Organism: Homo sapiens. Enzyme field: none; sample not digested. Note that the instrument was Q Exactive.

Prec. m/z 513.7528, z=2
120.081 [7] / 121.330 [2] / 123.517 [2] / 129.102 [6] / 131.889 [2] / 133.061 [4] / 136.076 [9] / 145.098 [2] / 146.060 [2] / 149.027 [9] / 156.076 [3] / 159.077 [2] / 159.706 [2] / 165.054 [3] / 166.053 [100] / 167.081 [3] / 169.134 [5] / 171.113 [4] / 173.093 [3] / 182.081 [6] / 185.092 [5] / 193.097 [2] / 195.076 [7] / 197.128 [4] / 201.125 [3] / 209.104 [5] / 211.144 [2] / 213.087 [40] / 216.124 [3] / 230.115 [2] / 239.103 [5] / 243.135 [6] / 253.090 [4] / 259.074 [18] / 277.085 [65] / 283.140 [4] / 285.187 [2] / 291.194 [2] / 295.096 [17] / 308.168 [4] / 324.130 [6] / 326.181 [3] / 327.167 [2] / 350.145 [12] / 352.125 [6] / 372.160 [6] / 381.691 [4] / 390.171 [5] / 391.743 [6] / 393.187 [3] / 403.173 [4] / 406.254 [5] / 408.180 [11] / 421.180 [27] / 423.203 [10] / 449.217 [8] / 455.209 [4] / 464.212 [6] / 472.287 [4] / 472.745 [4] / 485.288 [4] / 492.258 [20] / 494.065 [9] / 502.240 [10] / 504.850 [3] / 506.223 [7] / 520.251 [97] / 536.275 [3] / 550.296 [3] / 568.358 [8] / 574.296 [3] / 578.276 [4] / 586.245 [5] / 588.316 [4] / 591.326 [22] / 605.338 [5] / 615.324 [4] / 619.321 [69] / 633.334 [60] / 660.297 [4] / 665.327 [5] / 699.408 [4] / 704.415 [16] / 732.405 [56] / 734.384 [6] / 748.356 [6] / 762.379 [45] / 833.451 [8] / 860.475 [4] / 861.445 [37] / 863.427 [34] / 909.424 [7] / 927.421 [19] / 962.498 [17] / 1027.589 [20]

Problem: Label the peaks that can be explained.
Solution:
166.05  y_1
520.25  b_5
619.32  b_6
277.09  y_2-H2O
633.33  int. PDHAVL
732.41  b_7
213.09  int. PD
861.45  b_8
863.43  y_8-CH4SO
421.18  int. PDHA
591.33  a_6
492.26  a_5
927.42  y_8
295.10  y_2
350.15  int. PDH
408.18  y_3
502.24  b_5-H2O
833.45  a_8
449.22  b_4
909.42  y_8-H2O
464.21  y_8²⁺
324.13  int. DHA
243.14  int. LE
209.10  int. HA
169.13  a_2
185.09  int. PD-CO
390.17  y_3-H2O
171.11  int. AV
197.13  b_2
455.21  y_8-H2O²⁺

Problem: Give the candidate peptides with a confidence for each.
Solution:
* VPDHAVLEM(+15.99) (99%)

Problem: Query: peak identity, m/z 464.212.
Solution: Ion y_8²⁺ is the peak at m/z 464.212: the last 8 residues (PDHAVLEM), charge 2+.

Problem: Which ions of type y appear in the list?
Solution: y1, y2, y3 and y8.

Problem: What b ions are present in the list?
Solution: b2, b4, b5, b6, b7 and b8.